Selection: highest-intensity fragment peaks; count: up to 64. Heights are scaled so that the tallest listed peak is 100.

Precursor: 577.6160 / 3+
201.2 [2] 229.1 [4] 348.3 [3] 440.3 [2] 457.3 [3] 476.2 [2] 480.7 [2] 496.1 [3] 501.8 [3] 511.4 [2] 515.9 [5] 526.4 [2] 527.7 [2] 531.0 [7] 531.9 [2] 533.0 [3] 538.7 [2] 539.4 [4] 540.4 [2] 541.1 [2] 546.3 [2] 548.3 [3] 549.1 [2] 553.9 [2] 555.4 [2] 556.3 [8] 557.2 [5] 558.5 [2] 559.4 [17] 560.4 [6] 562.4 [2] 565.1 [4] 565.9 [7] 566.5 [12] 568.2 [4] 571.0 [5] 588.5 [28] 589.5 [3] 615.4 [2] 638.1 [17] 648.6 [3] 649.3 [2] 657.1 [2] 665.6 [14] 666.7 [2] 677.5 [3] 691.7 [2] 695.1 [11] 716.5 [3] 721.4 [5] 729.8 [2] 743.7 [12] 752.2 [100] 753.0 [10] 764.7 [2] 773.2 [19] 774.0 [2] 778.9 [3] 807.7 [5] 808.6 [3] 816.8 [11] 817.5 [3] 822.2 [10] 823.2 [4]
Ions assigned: 558.5 y5; 615.4 y6 +G; 716.5 y7 +T; 588.5 y11++; 638.1 y12++ +V; 695.1 y13++ +N; 752.2 y14++ +N; 816.8 y15++ +E; 229.1 b2 +VE; 457.3 b4 +NN; 556.3 b5 +V
Peptide call: VENNVDTNETGASKPR - 0.99
Mods: none; Calculated monoisotopic mass: 1729.8231 Da; Precursor error: +1.8 ppm; Intensity explained: 45%; Bond coverage: 8 of 15; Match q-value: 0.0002

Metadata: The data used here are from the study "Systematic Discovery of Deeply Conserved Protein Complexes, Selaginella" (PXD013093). The sample is from Selaginella moellendorffii. Native extract in Tris/NaCl/NP40 buffer; SEC or triple-column ion exchange (PolyWax, PolyWax, PolyCAT) HPLC fractionation; SP3 or ultrafiltration buffer exchange, reduction/alkylation, trypsin digest, C18 desalting; 75 min data-dependent LC-MS/MS on Orbitrap Fusion/Lumos. Proteolysis was carried out with trypsin. Recorded on Orbitrap Fusion Lumos. Expect fragment mass errors of up to 0.5 m/z.